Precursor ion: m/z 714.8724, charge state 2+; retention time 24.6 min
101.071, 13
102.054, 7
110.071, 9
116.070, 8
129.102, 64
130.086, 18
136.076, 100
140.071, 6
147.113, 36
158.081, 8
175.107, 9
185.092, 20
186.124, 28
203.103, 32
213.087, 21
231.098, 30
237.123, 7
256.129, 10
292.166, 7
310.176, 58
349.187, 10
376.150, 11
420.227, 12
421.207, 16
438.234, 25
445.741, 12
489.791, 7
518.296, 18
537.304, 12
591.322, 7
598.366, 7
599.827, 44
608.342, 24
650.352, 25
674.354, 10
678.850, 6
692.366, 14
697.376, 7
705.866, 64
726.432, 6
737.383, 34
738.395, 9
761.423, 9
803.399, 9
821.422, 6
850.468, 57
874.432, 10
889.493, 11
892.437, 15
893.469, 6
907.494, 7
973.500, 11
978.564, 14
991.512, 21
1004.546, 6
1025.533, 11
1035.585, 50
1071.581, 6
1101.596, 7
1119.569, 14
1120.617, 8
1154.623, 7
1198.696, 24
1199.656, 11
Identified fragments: 147.113 -> y1; 310.176 -> y2; 438.234 -> y3; 537.304 -> y4; 608.342 -> y5; 737.383 -> y6; 850.468 -> y7; 978.564 -> y8; 1035.585 -> y9; 518.296 -> y9^2; 599.827 -> y10^2; 650.352 -> y11^2; 231.098 -> b2; 692.366 -> b6; 892.437 -> b8; 991.512 -> b9; 1119.569 -> b10; 129.102 -> y1-18; 130.086 -> y1-17; 292.166 -> y2-18; 420.227 -> y3-18; 421.207 -> y3-17; 213.087 -> b2-18; 376.150 -> b3-18; 674.354 -> b6-18; 803.399 -> b7-18; 874.432 -> b8-18; 973.500 -> b9-18; 102.054 -> a1; 203.103 -> a2; 705.866 -> precursor-18^2; 186.124 -> internal GK; 349.187 -> internal YGK; 101.071 -> imm. Q; 136.076 -> imm. Y
Best hit: ETYGKLEAVQYK, 99%
PTMs: none
Molecular formula: C65H101N15O21
Theoretical neutral mass: 1427.7296 Da
Precursor mass error: +0.4 ppm
Share of listed intensity explained: 78%
Backbone bonds with an ion: 11 of 11
Measured neutral mass: 1427.730 Da
Residues whose order the peaks leave open: none

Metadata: Species: Homo sapiens. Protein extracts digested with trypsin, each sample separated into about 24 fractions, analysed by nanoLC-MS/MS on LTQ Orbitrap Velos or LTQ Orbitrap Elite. Fragmentation was done with HCD.